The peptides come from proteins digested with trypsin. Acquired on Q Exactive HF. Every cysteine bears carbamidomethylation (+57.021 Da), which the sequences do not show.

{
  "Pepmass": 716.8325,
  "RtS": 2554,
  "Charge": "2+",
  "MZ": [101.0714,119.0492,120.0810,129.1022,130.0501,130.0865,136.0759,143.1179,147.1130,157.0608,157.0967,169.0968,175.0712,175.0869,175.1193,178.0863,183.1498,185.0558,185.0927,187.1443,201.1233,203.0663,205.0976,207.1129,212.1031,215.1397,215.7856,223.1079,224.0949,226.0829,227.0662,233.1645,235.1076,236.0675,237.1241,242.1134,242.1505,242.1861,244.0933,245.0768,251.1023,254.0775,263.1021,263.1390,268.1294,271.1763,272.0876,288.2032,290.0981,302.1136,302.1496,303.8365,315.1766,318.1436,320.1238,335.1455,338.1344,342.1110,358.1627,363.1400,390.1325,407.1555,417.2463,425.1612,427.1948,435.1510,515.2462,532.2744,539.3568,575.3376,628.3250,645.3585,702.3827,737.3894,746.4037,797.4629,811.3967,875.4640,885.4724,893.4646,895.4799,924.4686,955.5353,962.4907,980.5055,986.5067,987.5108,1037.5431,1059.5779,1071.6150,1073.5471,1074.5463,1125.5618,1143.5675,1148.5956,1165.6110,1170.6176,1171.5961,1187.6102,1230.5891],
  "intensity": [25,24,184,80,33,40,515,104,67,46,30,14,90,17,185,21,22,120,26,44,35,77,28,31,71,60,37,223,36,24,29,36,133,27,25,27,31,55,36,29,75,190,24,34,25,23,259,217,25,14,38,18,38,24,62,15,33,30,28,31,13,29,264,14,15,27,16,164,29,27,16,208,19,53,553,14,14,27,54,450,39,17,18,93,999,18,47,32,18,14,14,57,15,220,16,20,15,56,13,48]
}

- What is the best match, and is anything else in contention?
  DSSYSFTLDELR
Estimated confidence: 99%

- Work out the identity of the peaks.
  175.12	y1
288.20	y2
417.25	y3
532.27	y4
645.36	y5
746.40	y6
893.46	y7
980.51	y8
1143.57	y9
203.07	b2
290.10	b3
271.18	y2-NH3
515.25	y4-NH3
628.33	y5-NH3
875.46	y7-H2O
962.49	y8-H2O
1125.56	y9-H2O
185.06	b2-H2O
272.09	b3-H2O
435.15	b4-H2O
175.07	a2
187.14	internal TL-CO
207.11	internal SF-CO
215.14	internal TL
223.11	internal SY-CO
227.07	internal DE-H2O
235.11	internal SF
245.08	internal DE
251.10	internal SY
320.12	internal SSY-H2O
338.13	internal SSY
358.16	internal LDE
120.08	F immonium
136.08	Y immonium

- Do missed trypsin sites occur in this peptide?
  Zero missed sites.